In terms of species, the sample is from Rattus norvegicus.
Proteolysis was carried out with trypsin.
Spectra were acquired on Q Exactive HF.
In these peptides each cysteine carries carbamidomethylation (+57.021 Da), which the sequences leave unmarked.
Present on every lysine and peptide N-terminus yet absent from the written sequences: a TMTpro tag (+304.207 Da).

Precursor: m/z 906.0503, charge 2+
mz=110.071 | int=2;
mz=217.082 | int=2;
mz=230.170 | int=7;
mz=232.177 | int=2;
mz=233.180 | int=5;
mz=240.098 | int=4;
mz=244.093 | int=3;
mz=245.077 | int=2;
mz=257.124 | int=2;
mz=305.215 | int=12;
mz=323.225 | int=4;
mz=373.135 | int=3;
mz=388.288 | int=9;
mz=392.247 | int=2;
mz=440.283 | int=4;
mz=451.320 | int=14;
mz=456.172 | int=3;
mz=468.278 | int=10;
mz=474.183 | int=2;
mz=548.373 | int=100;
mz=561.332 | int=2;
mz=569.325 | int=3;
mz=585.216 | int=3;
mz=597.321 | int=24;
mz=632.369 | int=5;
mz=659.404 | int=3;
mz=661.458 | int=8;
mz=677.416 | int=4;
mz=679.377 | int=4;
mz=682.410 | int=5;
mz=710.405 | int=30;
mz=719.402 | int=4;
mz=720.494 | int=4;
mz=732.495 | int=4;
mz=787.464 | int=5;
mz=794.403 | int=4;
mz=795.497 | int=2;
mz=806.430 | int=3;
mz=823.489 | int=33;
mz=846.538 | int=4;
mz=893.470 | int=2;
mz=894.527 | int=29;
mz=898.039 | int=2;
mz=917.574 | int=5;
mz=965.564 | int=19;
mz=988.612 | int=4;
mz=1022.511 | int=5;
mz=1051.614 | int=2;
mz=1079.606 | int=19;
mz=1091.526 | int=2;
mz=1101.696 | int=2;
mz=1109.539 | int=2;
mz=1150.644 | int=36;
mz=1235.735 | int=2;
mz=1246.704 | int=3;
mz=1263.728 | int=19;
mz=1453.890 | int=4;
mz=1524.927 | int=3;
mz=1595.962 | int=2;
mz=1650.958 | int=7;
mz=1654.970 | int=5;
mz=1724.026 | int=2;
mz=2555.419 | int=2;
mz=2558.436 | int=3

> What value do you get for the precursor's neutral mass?
The expression (m/z − 1.00728) × 2 evaluates to 1810.086 Da.

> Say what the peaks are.
m/z 257.124: int(AAN)
m/z 305.215: cleaved tag
m/z 440.283: a1
m/z 451.320: y1
m/z 468.278: b1
m/z 548.373: y2
m/z 569.325: a2
m/z 597.321: b2
m/z 661.458: y3
m/z 682.410: a3
m/z 710.405: b3
m/z 732.495: y4
m/z 795.497: a4
m/z 823.489: b4
m/z 846.538: y5
m/z 894.527: b5
m/z 917.574: y6
m/z 965.564: b6
m/z 988.612: y7
m/z 1051.614: a7
m/z 1079.606: b7
m/z 1101.696: y8
m/z 1150.644: b8
m/z 1235.735: a9
m/z 1246.704: b9-17
m/z 1263.728: b9

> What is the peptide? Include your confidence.
YEILAANAIPK
Certainty: 0.99

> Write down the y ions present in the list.
y1, y2, y3, y4, y5, y6, y7 and y8.

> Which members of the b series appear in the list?
b1, b2, b3, b4, b5, b6, b7, b8 and b9.

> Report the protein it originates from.
Myosin-11 (Fragments) (Myh11, Q63862), residues 591 to 601; the same sequence is also encoded elsewhere (other genes: 1).

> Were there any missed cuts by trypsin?
Zero.